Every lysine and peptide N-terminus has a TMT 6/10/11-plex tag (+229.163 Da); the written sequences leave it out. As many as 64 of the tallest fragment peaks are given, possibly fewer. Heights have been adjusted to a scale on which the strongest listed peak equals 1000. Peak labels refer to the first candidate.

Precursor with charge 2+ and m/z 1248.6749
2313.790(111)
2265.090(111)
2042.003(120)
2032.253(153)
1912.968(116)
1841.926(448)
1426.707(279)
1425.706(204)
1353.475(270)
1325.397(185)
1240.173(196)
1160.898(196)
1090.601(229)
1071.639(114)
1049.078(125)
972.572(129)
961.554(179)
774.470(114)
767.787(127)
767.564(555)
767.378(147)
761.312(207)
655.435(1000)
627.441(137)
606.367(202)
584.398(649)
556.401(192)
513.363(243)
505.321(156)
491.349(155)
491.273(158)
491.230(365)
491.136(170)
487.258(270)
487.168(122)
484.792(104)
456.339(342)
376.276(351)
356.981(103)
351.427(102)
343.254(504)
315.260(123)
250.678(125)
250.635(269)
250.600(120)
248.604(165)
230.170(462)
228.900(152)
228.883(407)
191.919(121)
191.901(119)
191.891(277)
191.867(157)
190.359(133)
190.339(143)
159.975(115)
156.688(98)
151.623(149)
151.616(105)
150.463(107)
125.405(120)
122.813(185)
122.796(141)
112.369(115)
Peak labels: y1 +K 376.276, y2 +E 505.321, y3 +T 606.367, y7 961.554, y8 +E 1090.601, y11 +GYD 1425.706, y15 1841.926, y16 +A 1912.968, b1 +L 343.254, b2 +I 456.339, b3 +G 513.363, b4 +A 584.398, b5 +A 655.435, b8 +PGY 972.572, b9 +V 1071.639, a1 315.260, a4 556.401, a5 627.441, precursor-NH3++ 1240.173, tag ion 230.170, y11 iso1 1426.707
Ranked matches:
1. LIGAAPGYVGYDEGGQLTEK - confident
Modified residues: only the fixed ones
Molecular formula: C107[13C]8H180N24[15N]2O35
Intensity explained: 46%
Bond coverage: 12 of 19
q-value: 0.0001

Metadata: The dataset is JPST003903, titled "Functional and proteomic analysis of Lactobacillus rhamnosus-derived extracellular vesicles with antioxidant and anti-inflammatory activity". Sample source (organism): Lacticaseibacillus rhamnosus. Conditions of this sample: strain: BS-Pro-8 (KCTC 15876BP); material: bacterial vesicles (extracellular vesicles and cell-derived vesicles, pooled); method: TMT 6-plex, nano-LC C18, Orbitrap Exploris 480; tmt channels: extracellular vesicles and cell-derived vesicles. enzyme=trypsin. Precursors were fragmented using HCD.